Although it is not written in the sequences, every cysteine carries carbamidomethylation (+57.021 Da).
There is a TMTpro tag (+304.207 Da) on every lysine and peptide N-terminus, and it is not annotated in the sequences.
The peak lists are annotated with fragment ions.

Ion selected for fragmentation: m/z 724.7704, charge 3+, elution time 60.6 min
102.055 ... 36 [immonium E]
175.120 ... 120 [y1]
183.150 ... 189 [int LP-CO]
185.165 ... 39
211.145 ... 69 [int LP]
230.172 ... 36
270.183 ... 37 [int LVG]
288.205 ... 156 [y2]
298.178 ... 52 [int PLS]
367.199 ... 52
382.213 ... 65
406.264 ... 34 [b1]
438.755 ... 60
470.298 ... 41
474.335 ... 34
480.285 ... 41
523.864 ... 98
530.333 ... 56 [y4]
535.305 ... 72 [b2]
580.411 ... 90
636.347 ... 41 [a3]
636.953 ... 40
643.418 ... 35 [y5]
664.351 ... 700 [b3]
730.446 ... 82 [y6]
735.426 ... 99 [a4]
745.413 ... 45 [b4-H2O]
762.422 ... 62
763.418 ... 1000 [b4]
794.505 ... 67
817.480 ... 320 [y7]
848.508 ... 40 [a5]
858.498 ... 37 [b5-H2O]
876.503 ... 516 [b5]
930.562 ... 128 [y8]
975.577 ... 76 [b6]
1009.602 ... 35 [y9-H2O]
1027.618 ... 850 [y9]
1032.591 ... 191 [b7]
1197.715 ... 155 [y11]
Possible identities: {"TEEVLVGLPLSSIIEIR": "confident"}
Modifications: only the fixed ones | Chemical formula: C92[13C]7H171N21[15N]2O30 | Monoisotopic mass: 2171.2738 Da | Error: +7.2 ppm | Explained intensity: 88% | Source protein: Synaptosomal-associated protein 47 (Snap47, Q8R570) | Location: 41-57 | Taxon: Mus musculus

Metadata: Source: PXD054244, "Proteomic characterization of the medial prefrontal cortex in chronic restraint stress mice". Derived from Mus musculus. Conditions of this sample: material: medial prefrontal cortex. Peptides were produced with trypsin as the protease. Instrument for these spectra: Orbitrap Fusion Lumos.